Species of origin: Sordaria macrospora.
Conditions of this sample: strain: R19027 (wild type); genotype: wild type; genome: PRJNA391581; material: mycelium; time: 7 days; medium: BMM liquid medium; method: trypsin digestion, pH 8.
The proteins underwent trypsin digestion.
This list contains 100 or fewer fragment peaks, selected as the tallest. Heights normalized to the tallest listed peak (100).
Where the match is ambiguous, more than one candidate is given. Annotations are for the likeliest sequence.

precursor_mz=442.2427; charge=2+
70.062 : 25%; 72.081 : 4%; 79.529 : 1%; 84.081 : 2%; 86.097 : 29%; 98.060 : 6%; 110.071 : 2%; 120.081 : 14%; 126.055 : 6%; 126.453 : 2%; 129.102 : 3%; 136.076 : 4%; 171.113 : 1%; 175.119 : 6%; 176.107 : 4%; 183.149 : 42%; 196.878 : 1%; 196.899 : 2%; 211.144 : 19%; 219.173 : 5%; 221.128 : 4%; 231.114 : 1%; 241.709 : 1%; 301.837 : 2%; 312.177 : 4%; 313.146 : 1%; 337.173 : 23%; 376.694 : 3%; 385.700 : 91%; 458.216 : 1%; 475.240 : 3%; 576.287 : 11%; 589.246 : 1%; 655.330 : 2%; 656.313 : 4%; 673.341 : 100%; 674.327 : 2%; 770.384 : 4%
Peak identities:
175.119	y1
475.240	y3
576.287	y4
673.341	y5
337.173	y5(2+)
385.700	y6(2+)
211.144	b2
458.216	y3-NH3
655.330	y5-H2O
656.313	y5-NH3
376.694	y6-H2O(2+)
183.149	a2
86.097	imm. L/I
Best match: LPPTNWR
Confidence: 0.99
Alternative assignments: none in contention
Formula: C41H62N12O10
Monoisotopic mass: 882.4712 Da
Error: -0.4 ppm
Explained intensity: 77%
Bonds covered: 5 of 6
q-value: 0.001
Taxon: Sordaria macrospora